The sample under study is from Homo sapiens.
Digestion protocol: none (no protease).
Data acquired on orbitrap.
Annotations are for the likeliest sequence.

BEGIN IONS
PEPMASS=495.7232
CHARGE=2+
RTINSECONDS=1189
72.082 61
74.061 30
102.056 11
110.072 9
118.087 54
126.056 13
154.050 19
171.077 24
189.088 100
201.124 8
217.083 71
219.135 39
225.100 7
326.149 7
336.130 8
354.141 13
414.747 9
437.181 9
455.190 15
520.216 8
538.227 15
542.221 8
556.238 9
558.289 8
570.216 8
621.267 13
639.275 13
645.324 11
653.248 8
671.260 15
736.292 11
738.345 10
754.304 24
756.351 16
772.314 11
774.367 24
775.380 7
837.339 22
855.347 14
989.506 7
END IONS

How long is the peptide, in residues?
It has 9 residues.

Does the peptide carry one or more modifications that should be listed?
None.

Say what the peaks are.
| m/z | ion |
|---|---|
| 118.087 | y1 |
| 219.135 | y2 |
| 558.289 | y5 |
| 645.324 | y6 |
| 774.367 | y7 |
| 217.083 | b2 |
| 570.216 | b5 |
| 671.260 | b6 |
| 772.314 | b7 |
| 437.181 | b8++ |
| 201.124 | y2-H2O |
| 756.351 | y7-H2O |
| 653.248 | b6-H2O |
| 754.304 | b7-H2O |
| 855.347 | b8-H2O |
| 189.088 | a2 |
| 542.221 | a5 |
| 225.100 | int SH |
| 326.149 | int SHT |
| 336.130 | int ESH-H2O |
| 354.141 | int ESH |
| 455.190 | int ESHT |
| 72.082 | imm V |
| 74.061 | imm T |
| 102.056 | imm E |
| 110.072 | imm H |

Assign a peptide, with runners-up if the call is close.
SEESHTTTV (99%)